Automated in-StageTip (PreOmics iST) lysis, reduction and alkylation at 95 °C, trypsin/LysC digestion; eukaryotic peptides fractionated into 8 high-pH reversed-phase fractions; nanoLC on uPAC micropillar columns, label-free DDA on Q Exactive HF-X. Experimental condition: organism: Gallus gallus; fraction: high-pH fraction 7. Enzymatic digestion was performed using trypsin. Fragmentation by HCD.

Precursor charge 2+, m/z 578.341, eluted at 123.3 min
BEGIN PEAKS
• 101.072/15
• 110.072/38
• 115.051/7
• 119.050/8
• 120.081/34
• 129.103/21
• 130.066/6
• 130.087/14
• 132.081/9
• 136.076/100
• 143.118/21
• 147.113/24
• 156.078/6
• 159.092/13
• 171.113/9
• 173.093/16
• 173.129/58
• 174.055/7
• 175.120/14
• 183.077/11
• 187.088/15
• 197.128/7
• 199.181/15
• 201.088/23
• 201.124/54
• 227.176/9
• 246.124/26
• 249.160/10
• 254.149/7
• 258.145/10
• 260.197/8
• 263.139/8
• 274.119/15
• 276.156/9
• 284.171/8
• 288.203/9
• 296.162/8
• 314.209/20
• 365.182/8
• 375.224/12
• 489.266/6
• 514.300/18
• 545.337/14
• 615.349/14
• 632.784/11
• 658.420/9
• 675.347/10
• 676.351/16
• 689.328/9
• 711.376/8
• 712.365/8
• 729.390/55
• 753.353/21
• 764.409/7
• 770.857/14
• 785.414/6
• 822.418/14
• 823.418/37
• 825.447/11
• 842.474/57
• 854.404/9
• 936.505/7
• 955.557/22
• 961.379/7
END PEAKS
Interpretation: SLILNTPELR, almost certain
Chemical formula: C51H90N14O16
Explained intensity: 31%
Bonds covered: 7 of 9
Termini: one end was not made by the enzyme
Identified fragments:
y1 +R	175.120
y2 +L	288.203
y4 +PE	514.300
y5 +T	615.349
y6 +N	729.390
y7 +L	842.474
y8 +I	955.557
b2 +SL	201.124
b3 +I	314.209
y6-H2O	711.376
y6-NH3	712.365
y7-NH3	825.447
a2	173.129